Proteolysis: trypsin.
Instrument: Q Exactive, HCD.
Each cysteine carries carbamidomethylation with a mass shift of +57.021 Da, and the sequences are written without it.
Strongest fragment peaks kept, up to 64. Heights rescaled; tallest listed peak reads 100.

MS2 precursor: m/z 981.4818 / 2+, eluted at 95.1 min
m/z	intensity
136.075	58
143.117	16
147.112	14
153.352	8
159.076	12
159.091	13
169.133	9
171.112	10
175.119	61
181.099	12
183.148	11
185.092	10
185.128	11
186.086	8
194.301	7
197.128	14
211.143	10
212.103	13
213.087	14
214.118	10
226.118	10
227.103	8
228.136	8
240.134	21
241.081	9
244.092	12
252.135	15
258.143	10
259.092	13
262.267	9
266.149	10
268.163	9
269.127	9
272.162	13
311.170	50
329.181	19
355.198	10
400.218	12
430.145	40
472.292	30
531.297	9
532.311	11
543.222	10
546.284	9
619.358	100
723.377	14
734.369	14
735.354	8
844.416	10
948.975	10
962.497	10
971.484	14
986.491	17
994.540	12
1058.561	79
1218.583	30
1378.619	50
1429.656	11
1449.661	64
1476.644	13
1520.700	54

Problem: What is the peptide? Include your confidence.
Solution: GLSALAACCPGAVDFPSLR
Conf.: confident

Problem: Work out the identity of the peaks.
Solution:
y1: 175.119
y4: 472.292
y5: 619.358
y6: 734.369
y10: 1058.561
y11: 1218.583
y12: 1378.619
y13: 1449.661
y14: 1520.700
b2: 171.112
b3: 258.143
b4: 329.181
y16-NH3++: 844.416
b3-H2O: 240.134
b4-H2O: 311.170
a2: 143.117
SA internal: 159.076
PS internal: 185.092
AL internal: 185.128
PGA internal: 226.118
GAV internal: 228.136
LSA internal: 272.162

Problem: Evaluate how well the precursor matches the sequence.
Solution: Theoretical m/z 981.4822; mass error -0.4 ppm.

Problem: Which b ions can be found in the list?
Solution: b2, b3 and b4.

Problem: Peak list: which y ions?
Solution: y1, y4, y5, y6, y10, y11, y12, y13 and y14.